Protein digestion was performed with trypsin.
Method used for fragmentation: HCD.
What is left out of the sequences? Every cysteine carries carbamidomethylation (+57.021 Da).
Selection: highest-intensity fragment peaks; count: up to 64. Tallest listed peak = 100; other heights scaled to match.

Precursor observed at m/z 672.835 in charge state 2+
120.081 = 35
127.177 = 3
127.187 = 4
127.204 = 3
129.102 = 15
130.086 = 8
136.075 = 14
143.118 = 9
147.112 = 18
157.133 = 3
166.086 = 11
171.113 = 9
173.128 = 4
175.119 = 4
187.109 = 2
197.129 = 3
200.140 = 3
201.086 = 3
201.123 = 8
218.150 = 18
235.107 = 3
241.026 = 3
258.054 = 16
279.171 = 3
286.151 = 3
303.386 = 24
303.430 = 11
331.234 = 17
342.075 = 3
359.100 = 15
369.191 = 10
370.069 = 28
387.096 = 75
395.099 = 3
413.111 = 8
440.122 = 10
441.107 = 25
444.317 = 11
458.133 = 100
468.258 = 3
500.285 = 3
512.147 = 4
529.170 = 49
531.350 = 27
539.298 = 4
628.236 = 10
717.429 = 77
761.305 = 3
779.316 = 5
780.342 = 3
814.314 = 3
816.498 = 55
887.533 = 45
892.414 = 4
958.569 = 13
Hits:
1. CN(-nh3)EAAVWSLLAK [moderate]
Observed mass: 1343.655 Da
Peak annotations:
129.102 → y1-18
130.086 → y1-17
143.118 → int AV-28
147.112 → y1
171.113 → int AV
200.140 → y2-18
201.086 → int EA
201.123 → y2-17
218.150 → y2
241.026 → b2-17
258.054 → b2
331.234 → y3
359.100 → a3
370.069 → b3-17
387.096 → b3
440.122 → b4-18
441.107 → b4-17
444.317 → y4
458.133 → b4
500.285 → int WSLL
512.147 → b5-17
529.170 → b5
531.350 → y5
628.236 → b6
717.429 → y6
814.314 → b7
816.498 → y7
887.533 → y8
958.569 → y9